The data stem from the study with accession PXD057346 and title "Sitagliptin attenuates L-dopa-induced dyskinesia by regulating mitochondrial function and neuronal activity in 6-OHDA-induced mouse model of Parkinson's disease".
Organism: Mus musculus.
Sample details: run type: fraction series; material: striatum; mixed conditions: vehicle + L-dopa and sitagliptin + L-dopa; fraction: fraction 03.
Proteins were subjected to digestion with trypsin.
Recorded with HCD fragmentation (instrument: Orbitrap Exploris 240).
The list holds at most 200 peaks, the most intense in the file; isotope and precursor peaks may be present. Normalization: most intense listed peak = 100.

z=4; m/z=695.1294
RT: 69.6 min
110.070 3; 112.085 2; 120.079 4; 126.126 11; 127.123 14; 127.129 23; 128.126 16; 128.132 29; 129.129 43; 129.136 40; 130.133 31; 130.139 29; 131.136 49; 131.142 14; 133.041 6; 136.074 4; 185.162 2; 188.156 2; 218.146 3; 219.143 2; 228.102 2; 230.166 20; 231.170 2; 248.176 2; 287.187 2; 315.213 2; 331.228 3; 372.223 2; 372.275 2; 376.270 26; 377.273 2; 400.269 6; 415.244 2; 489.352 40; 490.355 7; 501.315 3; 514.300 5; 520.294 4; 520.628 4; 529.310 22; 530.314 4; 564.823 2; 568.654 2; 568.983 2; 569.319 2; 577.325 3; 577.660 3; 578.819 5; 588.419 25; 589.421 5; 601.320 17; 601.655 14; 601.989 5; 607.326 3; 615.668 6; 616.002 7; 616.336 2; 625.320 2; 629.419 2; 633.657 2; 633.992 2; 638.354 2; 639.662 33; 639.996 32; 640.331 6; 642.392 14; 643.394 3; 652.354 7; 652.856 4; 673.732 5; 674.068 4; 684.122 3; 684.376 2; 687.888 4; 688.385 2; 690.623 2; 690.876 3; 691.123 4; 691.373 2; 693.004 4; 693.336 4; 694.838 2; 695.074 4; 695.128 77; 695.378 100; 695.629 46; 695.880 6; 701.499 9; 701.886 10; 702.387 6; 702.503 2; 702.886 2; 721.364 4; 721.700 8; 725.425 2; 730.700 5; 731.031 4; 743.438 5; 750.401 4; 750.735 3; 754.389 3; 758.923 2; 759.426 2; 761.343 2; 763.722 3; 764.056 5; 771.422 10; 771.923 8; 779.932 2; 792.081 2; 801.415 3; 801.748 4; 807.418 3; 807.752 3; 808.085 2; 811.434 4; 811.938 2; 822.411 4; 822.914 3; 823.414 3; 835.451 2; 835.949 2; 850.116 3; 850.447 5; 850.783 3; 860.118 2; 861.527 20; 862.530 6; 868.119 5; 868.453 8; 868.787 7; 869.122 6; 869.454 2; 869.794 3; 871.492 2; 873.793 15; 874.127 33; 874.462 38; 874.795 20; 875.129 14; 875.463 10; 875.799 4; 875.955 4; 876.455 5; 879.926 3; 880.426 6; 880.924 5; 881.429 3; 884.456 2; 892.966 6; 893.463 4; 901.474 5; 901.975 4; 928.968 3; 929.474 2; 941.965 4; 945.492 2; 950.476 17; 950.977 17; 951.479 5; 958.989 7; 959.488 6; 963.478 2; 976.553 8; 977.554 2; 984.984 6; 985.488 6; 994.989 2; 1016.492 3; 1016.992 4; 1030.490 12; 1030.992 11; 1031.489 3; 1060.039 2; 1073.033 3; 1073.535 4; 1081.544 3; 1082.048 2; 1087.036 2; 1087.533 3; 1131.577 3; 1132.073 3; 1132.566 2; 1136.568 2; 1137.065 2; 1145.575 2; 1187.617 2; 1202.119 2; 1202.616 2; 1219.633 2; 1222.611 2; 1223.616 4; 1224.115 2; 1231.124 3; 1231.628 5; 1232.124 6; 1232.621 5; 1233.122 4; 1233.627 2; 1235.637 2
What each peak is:
* 376.27 = y1 +K(tmt)
* 489.35 = y2 +L
* 588.42 = y3 +V
* 701.50 = y4 +L
* 861.53 = y5 +C(cam)
* 976.55 = y6 +D
* 1219.63 = y8 +QD
* 811.43 = y11++ +FVR
* 750.40 = y16+++
* 287.19 = b1 +(tmt)-G
* 400.27 = b2 +L
* 529.31 = b3 +E
* 642.39 = b4 +L
* 743.44 = b5 +T
* 871.49 = b6 +Q
* 514.30 = b7++ +R
* 578.82 = b8++ +E
* 652.35 = b9++ +F
* 701.89 = b10++ +V
* 779.93 = b11++ +R
* 520.29 = b11+++
* 901.47 = b13++ +QD
* 601.32 = b13+++
* 958.99 = b14++ +D
* 639.66 = b14+++
* 693.00 = b15+++ +C(cam)
* 730.70 = b16+++ +L
* 763.72 = b17+++ +V
* 801.42 = b18+++ +L
* 945.49 = y13-NH3++
* 1060.04 = y15-NH3++
* 725.43 = b5-H2O
* 771.42 = b11-NH3++
* 835.45 = b12-NH3++
* 892.97 = b13-NH3++
* 950.48 = b14-NH3++
* 1030.49 = b15-NH3++
* 1087.04 = b16-NH3++
* 1136.57 = b17-NH3++
* 372.28 = a2
* 501.32 = a3
* 690.62 = precursor-H2O++++
* 690.88 = precursor-NH3++++
* 695.13 = precursor++++
* 112.09 = Imm-R-NH3
* 120.08 = Imm-F
* 133.04 = Imm-C(cam)
* 230.17 = intact tag
* 126.13 = tag reporter
* 127.12 = tag reporter
* 127.13 = tag reporter
* 128.13 = tag reporter
* 128.13 = tag reporter
* 129.13 = tag reporter
* 129.14 = tag reporter
* 130.13 = tag reporter
* 130.14 = tag reporter
* 131.14 = tag reporter
* 131.14 = tag reporter
* 231.17 = intact tag 13C
* 377.27 = y1 13C
* 490.36 = y2 13C
* 520.63 = b11+++ 13C
* 530.31 = b3 13C
* 589.42 = y3 13C
* 601.66 = b13+++ 13C
* 601.99 = b13+++ 13C2
* 640.00 = b14+++ 13C
* 640.33 = b14+++ 13C2
* 643.39 = b4 13C
* 652.86 = b9++ 13C
* 691.12 = precursor-NH3++++ 13C
* 691.37 = precursor-NH3++++ 13C2
* 693.34 = b15+++ 13C
* 695.38 = precursor++++ 13C
* 695.63 = precursor++++ 13C2
* 695.88 = precursor++++ 13C3
* 702.39 = b10++ 13C
* 702.50 = y4 13C
* 702.89 = b10++ 13C2
* 731.03 = b16+++ 13C
* 750.74 = y16+++ 13C
* 764.06 = b17+++ 13C
* 771.92 = b11-NH3++ 13C
* 801.75 = b18+++ 13C
* 811.94 = y11++ 13C
* 835.95 = b12-NH3++ 13C
* 862.53 = y5 13C
* 893.46 = b13-NH3++ 13C
* 901.98 = b13++ 13C
* 950.98 = b14-NH3++ 13C
* 951.48 = b14-NH3++ 13C2
* 959.49 = b14++ 13C
* 977.55 = y6 13C
* 1030.99 = b15-NH3++ 13C
* 1031.49 = b15-NH3++ 13C2
* 1087.53 = b16-NH3++ 13C
* 1137.07 = b17-NH3++ 13C
Call: (tmt)-GLELTQREFVRQDDC(cam)LVLK(tmt)
Certainty: confident
Not ruled out: none
Formula: C116[13C]8H207N31[15N]2O36S
Precursor mass error: -15.3 ppm
Matched intensity: 72%
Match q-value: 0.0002
Source protein: Formin-like protein 1 (Fmnl1, Q9JL26)
Location: 920-938
Residues the ladder does not order: Q12-D13